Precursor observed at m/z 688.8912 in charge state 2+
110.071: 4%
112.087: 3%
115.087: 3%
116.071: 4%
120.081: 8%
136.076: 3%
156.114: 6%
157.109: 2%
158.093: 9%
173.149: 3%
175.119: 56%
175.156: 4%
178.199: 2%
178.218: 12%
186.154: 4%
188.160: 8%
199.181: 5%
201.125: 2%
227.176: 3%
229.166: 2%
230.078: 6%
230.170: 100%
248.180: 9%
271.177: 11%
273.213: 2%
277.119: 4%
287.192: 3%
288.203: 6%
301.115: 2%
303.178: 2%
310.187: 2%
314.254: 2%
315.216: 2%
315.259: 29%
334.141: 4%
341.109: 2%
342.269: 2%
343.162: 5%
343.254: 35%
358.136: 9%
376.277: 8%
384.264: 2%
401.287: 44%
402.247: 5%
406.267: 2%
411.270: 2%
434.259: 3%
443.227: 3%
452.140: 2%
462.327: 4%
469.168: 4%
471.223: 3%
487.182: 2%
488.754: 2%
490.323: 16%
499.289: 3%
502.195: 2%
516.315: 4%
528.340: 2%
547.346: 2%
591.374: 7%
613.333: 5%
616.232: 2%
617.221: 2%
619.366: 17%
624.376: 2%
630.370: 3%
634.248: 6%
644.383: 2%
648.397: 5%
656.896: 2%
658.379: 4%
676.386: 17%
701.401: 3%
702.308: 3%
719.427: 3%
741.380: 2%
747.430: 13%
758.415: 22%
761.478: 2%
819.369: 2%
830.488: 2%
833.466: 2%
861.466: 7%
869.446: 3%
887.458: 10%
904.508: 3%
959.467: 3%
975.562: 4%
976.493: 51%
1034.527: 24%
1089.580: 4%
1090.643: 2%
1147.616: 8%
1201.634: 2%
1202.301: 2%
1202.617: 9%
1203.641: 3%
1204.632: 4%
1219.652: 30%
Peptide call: (tmt)-IFEGANDILR - secure
Mods: a TMT 6/10/11-plex tag on the N-terminus
Intensity explained: 72%
Measured neutral mass: 1375.768 Da
Residues whose order the peaks leave open: none
Peaks accounted for:
cleaved tag	230.17
y1	175.12
b7	976.49
y3	401.29
b1	343.25
a1	315.26
y9	1034.53
y7	758.42
b4	676.39
b3	619.37
b2	490.32
b5	747.43
y2-NH3	271.18
y8	887.46
y1-NH3	158.09
internal GAND	358.14
immonium F	120.08
a3	591.37
b6	861.47
internal ND	230.08
y2	288.20
internal IL-CO	199.18
a4	648.40
y5-NH3	613.33
internal NDI	343.16
b8	1089.58
a2	462.33
internal FEG	334.14
b4-H2O	658.38
internal FE	277.12
y4	516.32
b7-NH3	959.47
a5	719.43
y4-NH3	499.29
y8-H2O	869.45
y6	701.40
immonium R-NH3	112.09
internal IL	227.18
y1-H2O	157.11
internal AND	301.12
y3-NH3	384.26

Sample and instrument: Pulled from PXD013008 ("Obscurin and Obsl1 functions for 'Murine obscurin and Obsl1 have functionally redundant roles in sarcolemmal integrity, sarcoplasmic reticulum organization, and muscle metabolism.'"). organism=Mus musculus. The sample: run type: fraction series; material: soleus muscle. The proteins had been digested by trypsin. The mass spectrometer used was LTQ Orbitrap Elite, with HCD as the fragmentation method.